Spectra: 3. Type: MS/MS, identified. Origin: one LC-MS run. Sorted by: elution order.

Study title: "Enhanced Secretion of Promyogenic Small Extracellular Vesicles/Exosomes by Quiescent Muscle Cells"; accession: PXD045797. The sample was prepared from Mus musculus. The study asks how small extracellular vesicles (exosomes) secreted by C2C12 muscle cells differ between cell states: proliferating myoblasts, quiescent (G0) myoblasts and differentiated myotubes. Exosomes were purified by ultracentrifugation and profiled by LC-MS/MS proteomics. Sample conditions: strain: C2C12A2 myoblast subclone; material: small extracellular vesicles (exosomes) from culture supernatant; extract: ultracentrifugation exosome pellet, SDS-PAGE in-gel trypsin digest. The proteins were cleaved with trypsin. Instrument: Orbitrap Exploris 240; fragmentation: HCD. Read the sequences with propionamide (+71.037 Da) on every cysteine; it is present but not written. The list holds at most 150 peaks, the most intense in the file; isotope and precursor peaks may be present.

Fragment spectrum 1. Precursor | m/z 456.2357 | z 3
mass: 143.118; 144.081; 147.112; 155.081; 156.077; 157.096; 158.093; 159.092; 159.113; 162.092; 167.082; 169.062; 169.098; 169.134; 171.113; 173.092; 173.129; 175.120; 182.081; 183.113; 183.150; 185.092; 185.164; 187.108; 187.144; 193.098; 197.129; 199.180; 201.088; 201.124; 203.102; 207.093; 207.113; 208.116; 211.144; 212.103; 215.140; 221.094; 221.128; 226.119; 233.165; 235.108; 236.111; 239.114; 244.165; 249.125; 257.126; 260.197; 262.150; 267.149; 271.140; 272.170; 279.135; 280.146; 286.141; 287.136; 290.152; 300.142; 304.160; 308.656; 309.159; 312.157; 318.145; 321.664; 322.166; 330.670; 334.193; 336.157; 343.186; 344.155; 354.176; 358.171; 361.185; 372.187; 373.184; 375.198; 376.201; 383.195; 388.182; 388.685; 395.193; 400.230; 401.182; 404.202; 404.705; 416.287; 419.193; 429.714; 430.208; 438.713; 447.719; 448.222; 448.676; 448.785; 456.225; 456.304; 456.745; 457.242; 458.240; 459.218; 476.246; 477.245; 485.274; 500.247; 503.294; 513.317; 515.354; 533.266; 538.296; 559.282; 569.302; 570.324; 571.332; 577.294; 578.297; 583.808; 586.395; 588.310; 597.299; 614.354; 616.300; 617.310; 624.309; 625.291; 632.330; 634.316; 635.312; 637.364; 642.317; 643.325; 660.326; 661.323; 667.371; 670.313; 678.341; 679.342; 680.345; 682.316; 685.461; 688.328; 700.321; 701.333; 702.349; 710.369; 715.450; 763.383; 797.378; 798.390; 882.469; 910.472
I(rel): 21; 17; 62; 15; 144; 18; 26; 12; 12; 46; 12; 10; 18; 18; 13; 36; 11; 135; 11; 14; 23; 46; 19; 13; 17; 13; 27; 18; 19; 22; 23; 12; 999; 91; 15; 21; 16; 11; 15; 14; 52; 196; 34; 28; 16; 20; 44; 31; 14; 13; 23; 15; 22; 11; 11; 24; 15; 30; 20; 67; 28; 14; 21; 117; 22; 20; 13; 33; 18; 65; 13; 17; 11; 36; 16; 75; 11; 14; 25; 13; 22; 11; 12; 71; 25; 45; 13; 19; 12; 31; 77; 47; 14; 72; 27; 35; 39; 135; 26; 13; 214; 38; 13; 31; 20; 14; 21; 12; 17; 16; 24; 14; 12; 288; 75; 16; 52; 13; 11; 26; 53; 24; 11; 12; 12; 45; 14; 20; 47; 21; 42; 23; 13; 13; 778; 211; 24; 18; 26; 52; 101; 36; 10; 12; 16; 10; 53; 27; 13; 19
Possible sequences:
#1 AELRDDPIISTH - very likely, 85%
Calculated monoisotopic mass: 1365.6888 Da; Bond coverage: 7 of 11; From protein: 26S proteasome non-ATPase regulatory subunit 11 (Psmd11, Q8BG32); Precursor neutral mass: 1365.685 Da
Interpreted peaks:
  156.077 y1
  173.092 a2
  201.088 b2
  239.114 y2-H2O
  257.126 y2
  334.193 y6²⁺
  344.155 y3
  570.324 y5
  583.808 y10²⁺
  597.299 b11-H2O²⁺
  667.371 y6
  682.316 b6-H2O
  700.321 b6
  797.378 b7
  882.469 a8
  910.472 b8

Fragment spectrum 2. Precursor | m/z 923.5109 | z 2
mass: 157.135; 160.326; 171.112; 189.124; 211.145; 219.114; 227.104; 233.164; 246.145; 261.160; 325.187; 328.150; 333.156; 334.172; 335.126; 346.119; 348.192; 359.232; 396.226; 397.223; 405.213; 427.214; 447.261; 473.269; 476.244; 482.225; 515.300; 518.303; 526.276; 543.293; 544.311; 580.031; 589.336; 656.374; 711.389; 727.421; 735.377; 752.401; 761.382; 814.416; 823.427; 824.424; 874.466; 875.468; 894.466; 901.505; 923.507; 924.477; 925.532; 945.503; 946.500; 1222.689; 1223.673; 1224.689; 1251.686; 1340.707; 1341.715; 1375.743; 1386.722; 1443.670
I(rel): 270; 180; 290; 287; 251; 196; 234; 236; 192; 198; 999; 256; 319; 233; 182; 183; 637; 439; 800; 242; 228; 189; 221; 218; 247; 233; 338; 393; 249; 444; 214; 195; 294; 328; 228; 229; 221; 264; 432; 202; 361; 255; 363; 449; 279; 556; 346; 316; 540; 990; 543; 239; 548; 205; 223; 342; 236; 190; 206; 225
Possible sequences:
#1 LAYVAAGDLAPINAFIGGL - near certain, 99%
Calculated monoisotopic mass: 1845.0036 Da; Bond coverage: 11 of 18; From protein: Ubiquitin-like modifier-activating enzyme 1 (Uba1, Q02053); Precursor neutral mass: 1845.007 Da
Interpreted peaks:
  157.135 a2
  171.112 y2-H2O
  189.124 y2
  246.145 y3
  325.187 int PIN
  333.156 int NAF
  348.192 b3
  359.232 y4
  396.226 int APIN
  405.213 int AYVA
  447.261 b4
  518.303 b5
  543.293 int PINAF
  589.336 b6
  656.374 int PINAFI
  761.382 b8
  874.466 b9
  901.505 y9
  923.507 parent²⁺
  945.503 b10
  946.500 b10 M+1
  1251.686 b13-H2O
  1340.707 b14
  1341.715 b14 M+1

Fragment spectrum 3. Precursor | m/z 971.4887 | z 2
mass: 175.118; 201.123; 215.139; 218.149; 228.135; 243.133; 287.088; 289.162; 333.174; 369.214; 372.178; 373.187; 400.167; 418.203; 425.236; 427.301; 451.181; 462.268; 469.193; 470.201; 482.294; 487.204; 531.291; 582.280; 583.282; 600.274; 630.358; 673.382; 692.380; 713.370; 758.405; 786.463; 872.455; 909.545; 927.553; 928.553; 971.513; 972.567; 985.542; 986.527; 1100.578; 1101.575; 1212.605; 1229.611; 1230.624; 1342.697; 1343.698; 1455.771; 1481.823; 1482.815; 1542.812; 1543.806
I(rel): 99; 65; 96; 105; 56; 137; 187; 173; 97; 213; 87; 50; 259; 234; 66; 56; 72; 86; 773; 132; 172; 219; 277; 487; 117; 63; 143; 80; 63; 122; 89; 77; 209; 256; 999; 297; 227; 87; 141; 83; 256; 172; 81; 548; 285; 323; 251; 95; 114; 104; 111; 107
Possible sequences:
#1 [Formyl]-EEISLLEDLNQVIENR - very likely, 90%
Calculated monoisotopic mass: 1940.9691 Da; Bond coverage: 14 of 15; From protein: Sarcalumenin (Srl, Q7TQ48); Precursor neutral mass: 1940.963 Da
Interpreted peaks:
  175.118 y1
  201.123 int IS
  215.139 int EI-CO
  228.135 int LN
  243.133 int EI
  287.088 b2
  289.162 y2
  372.178 a3
  400.167 b3
  418.203 y3
  469.193 b4-H2O
  487.204 b4
  531.291 y4
  582.280 b5-H2O
  583.282 b5-H2O M+1
  630.358 y5
  713.370 b6
  758.405 y6
  872.455 y7
  985.542 y8
  1100.578 y9
  1101.575 y9 M+1
  1229.611 y10
  1230.624 y10 M+1
  1342.697 y11
  1343.698 y11 M+1
  1455.771 y12
  1542.812 y13
  1543.806 y13 M+1